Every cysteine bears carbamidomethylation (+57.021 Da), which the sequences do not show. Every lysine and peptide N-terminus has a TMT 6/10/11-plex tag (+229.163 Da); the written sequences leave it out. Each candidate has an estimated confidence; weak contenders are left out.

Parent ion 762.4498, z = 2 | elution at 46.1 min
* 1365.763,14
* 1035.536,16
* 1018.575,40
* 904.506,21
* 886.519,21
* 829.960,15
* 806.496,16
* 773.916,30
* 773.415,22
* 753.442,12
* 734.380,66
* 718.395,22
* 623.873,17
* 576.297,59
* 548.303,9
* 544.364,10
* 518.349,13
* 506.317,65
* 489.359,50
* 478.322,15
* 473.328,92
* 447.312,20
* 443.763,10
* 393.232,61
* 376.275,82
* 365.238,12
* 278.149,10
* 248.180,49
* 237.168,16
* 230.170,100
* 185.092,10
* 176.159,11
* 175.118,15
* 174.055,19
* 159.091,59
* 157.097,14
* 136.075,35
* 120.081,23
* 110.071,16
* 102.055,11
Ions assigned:
376.28,y1 +K
489.36,y2 +L
806.50,y4 +VW[Dioxidation]
1018.58,y6 +PD
393.23,b1 +Y
506.32,b2 +I
718.40,b4 +PD
1035.54,b6 +VW[Dioxidation]
365.24,a1
478.32,a2
753.44,p-H2O++
136.08,immonium Y
159.09,immonium W
230.17,cleaved tag
Top hit: YIPDVW[Dioxidation]LK, highly likely
Modifications: dioxidation on W6
Theoretical neutral mass: 1522.8801 Da
Mass error: +3.2 ppm
Cleavages seen: 5 of 7
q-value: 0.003
Observed mass: 1522.885 Da

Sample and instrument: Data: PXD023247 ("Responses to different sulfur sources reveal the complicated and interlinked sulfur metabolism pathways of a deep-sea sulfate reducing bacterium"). Material from Oceanidesulfovibrio marinus was analysed. Proteolytic enzyme: trypsin. The peptide ions were fragmented by HCD; the mass spectrometer was Q Exactive Plus.